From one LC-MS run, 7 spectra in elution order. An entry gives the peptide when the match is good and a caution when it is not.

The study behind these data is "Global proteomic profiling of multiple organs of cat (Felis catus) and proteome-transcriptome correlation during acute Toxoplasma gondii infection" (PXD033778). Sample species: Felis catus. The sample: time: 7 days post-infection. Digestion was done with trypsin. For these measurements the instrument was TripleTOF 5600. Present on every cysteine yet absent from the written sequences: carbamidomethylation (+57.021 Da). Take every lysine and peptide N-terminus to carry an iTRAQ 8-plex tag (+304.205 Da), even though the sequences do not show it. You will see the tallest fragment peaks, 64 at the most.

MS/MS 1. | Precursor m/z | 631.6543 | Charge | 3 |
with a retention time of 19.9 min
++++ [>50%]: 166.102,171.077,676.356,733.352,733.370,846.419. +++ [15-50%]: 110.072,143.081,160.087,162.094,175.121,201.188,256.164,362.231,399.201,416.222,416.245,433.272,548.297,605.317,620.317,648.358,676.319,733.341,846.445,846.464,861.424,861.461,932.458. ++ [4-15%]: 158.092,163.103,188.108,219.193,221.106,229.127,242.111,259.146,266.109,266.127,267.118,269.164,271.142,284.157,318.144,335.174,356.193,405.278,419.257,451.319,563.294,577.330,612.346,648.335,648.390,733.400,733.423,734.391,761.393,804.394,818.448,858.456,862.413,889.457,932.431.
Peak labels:
- y6, 846.419
- b1, 433.272
- y1, 175.121
- a1, 405.278
- y1-17, 158.092
- b4, 818.448
Candidate: QRNDQTEQEERR, toss-up

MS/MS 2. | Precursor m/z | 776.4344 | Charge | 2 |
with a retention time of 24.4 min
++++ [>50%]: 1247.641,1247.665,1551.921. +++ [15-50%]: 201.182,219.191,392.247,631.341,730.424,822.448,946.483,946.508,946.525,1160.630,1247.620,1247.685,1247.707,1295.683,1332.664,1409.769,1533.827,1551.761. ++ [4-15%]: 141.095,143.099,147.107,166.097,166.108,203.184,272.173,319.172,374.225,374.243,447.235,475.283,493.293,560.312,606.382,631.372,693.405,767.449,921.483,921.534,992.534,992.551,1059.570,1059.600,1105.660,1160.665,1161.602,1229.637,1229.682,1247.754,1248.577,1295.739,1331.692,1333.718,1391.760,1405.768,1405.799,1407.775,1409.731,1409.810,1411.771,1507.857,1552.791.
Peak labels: no ion series assigned
Candidate: none found

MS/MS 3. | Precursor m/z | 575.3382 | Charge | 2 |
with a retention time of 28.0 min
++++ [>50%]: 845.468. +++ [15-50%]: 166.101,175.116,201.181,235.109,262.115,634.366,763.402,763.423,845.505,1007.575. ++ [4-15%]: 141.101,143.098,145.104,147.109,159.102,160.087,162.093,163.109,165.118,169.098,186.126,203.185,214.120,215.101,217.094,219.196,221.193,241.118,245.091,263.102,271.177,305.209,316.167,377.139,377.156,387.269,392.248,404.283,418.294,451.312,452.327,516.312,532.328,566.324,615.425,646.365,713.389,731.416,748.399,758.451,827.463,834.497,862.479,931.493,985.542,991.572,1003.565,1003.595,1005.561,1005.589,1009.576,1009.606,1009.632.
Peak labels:
- y1, 175.116
- b3, 634.366
- b4, 763.423
- b5, 862.479
- tag ion, 305.209
- y6, 758.451
- y3, 387.269
- y2-17, 271.177
- y4, 516.312
- b1, 392.248
Candidate: SIEEVLR, long shot; or SLEEVLR, long shot
Mass alone cannot separate the I and L versions.

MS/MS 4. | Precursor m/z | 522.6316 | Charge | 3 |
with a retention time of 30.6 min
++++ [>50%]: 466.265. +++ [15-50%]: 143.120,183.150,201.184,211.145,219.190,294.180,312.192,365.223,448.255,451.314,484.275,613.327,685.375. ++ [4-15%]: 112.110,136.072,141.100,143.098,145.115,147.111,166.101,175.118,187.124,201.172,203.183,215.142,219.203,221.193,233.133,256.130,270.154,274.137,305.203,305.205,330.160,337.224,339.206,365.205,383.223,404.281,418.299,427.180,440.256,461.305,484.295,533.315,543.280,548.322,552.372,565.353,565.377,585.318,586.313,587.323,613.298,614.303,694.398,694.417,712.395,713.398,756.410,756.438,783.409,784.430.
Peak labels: no ion series assigned
Candidate: no reliable match

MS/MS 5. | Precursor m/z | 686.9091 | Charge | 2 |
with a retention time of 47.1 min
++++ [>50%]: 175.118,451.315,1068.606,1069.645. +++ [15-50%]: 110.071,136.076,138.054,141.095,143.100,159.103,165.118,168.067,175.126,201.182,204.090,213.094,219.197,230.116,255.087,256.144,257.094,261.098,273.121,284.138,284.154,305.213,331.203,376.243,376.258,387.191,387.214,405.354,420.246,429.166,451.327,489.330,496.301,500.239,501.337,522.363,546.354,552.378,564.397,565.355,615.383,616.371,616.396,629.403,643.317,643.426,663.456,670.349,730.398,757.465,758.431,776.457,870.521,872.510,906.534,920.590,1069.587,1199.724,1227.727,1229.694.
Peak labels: no ion series assigned
Candidate: unknown

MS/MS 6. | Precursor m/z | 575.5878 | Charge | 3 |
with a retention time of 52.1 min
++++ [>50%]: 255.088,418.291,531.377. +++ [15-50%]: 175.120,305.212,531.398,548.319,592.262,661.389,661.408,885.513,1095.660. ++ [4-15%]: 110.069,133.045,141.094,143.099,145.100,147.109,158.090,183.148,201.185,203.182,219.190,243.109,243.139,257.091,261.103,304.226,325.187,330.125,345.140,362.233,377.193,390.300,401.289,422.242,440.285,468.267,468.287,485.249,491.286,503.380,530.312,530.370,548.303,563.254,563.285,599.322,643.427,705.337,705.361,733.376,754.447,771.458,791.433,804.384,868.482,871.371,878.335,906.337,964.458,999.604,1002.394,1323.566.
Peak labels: no ion series assigned
Candidate: unidentified

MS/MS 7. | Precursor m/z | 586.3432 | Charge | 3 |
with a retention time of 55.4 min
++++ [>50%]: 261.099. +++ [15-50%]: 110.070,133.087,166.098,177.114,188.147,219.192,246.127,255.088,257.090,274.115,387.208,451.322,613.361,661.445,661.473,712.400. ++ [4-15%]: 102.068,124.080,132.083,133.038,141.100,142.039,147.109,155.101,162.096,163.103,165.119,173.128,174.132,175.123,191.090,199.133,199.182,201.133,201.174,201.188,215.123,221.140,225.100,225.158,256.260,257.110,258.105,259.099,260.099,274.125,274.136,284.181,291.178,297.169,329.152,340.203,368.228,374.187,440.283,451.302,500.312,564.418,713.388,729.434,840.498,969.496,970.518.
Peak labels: no ion series assigned
Candidate: no confident match